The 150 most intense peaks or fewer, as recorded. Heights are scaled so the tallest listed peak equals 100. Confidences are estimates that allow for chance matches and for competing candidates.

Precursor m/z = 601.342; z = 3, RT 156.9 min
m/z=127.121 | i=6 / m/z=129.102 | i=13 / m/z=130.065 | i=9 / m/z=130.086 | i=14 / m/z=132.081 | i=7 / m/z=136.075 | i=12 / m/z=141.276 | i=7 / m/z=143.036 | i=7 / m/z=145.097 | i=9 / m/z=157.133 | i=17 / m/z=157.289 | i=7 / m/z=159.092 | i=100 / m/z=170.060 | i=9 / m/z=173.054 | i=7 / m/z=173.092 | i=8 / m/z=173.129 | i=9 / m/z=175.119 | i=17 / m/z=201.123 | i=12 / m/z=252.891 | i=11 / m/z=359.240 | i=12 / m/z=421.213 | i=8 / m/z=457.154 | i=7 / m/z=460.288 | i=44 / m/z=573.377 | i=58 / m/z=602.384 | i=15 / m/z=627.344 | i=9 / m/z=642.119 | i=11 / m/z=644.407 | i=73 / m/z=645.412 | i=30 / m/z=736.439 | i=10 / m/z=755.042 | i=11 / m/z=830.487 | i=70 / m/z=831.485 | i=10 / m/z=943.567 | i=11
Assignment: TANQVLMTLWALTALR - good
Formula: C81H136N22O22S
Calculated mass: 1800.9920 Da
Backbone bonds with an ion: 9 of 15
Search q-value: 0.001
From protein: Uncharacterized protein (NEMVEDRAFT_v1g50978, A7S9K2)
Taxon: Nematostella vectensis
Stretches of unproven order: T1-A2, N3-L6, M7-T8, A14-L15
Peaks accounted for:
immonium W: 159.09
y6: 644.41
y7: 830.49
y5: 573.38
y4: 460.29
y6+i: 645.41
y1: 175.12
y3: 359.24
y8: 943.57
y7+i: 831.49
a2: 145.10
b6: 627.34
b2: 173.09

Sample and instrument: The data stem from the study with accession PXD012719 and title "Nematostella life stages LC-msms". Derived from Nematostella vectensis. The enzyme used for digestion was trypsin. Precursors were fragmented using HCD; instrument: Q Exactive.